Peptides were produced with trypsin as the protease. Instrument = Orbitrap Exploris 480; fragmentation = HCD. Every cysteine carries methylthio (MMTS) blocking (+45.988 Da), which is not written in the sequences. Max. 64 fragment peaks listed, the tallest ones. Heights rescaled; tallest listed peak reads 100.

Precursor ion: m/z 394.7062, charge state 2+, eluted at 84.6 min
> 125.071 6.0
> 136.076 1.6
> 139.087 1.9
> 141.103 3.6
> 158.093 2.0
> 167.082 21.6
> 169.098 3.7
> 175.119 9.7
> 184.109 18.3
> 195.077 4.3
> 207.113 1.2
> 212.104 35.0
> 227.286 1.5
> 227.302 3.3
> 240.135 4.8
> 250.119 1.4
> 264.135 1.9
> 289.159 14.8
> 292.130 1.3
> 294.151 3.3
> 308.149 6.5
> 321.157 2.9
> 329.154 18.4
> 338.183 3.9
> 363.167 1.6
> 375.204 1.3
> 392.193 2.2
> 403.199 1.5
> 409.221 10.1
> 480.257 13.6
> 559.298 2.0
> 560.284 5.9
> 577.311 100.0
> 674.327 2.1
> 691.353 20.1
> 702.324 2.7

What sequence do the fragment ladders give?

The 2+ precursor ion, m/z 394.7062, has neutral mass 787.398 Da.

y series, C-terminal residue first, counted from water plus a proton (19.018):
y1 175.119: +156.101 = R
y2 338.183: +163.064 = Y
y3 409.221: +71.038 = A
y4 480.257: +71.036 = A
y5 577.311: +97.054 = P
y6 691.353: +114.042 = N
Spacing between the final y ion and MH+: 97.05 = P

matched_peptide = PNPAAYR; calculated_mass = 787.398 Da.

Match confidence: 0.99
Matched peaks: y1 at 175.119; y2 at 338.183; y3 at 409.221; y4 at 480.257; y5 at 577.311; y5++ at 289.159; y6 at 691.353; b2 at 212.104; y1-NH3 at 158.093; y2-NH3 at 321.157; y3-NH3 at 392.193; y5-NH3 at 560.284; y6-NH3 at 674.327; b2-NH3 at 195.077; b3-NH3 at 292.130; b4-NH3 at 363.167; a2 at 184.109; internal PA-CO at 141.103; internal PA at 169.098; internal PAA at 240.135; internal PAAY at 403.199; imm(Y) at 136.076